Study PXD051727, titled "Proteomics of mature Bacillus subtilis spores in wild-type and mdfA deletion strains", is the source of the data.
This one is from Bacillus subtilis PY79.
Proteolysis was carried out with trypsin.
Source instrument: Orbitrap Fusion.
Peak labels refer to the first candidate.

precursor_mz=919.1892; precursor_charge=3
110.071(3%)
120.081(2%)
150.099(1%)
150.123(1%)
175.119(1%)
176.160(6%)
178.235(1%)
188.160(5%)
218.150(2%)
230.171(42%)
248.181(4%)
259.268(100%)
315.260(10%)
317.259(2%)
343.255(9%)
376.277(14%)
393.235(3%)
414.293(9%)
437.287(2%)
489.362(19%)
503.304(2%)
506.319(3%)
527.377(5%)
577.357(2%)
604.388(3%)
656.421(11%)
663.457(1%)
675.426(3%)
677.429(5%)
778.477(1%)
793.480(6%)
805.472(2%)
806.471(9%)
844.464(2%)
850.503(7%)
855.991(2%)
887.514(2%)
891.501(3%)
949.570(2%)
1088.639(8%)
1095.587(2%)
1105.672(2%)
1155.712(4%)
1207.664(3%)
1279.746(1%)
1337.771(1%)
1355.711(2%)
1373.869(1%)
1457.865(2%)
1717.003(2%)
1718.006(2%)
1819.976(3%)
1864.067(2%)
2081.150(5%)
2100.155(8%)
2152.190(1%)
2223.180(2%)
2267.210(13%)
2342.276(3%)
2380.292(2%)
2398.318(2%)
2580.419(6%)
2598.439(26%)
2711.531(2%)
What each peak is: 376.277 -> y1; 489.362 -> y2; 604.388 -> y3; 675.426 -> y4; 891.501 -> y6; 1095.587 -> y8; 343.255 -> b1; 414.293 -> b2; 527.377 -> b3; 656.421 -> b4; 793.480 -> b5; 850.503 -> b6; 949.570 -> b7; 1105.672 -> b8; 1717.003 -> b15; 1864.067 -> b16; 2081.150 -> y18-H2O; 1088.639 -> b8-NH3; 315.260 -> a1; 110.071 -> immonium H; 120.081 -> immonium F; 230.171 -> whole tag; 1718.006 -> b15 isotope
Match: [TMT6plex]-IALEHGVRPVVGTTGFSEADLK[TMT6plex] selected as M+1
Conf.: 90%
Formula: C118[13C]8H206N30[15N]2O36 | Protein match: 4-hydroxy-tetrahydrodipicolinate reductase (dapB, P42976) | Protein's organism: Bacillus subtilis | Neutral mass: 2754.546 Da (M+1 peak) | Order taken from the database: P9-T14, S17-E18